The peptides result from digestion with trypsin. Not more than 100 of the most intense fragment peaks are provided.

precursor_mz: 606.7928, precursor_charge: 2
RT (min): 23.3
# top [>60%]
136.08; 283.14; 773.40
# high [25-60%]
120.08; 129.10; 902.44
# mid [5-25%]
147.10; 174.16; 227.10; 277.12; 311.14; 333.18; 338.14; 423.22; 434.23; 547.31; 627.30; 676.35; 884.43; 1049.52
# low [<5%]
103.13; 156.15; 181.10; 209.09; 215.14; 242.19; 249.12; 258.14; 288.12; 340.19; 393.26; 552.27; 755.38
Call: YFEPEITGEK [confident]
Mods: none
Monoisotopic mass: 1211.5710 Da
Precursor mass error: +0.0 ppm
Share of listed intensity explained: 93%
Backbone bonds with an ion: 7 of 9
Precursor neutral mass: 1211.571 Da
Explained peaks: 773.40 y7; 283.14 a2; 136.08 Y immonium; 902.44 y8; 120.08 F immonium; 129.10 y1-H2O; 311.14 b2; 434.23 y4; 884.43 y8-H2O; 547.31 y5; 1049.52 y9; 227.10 internal EP; 676.35 y6; 333.18 y3; 277.12 internal FE; 627.30 internal PEITGE; 340.19 internal PEI; 249.12 internal FE-CO; 755.38 y7-H2O; 209.09 internal EP-H2O; 215.14 internal IT; 258.14 y2-H2O; 288.12 internal TGE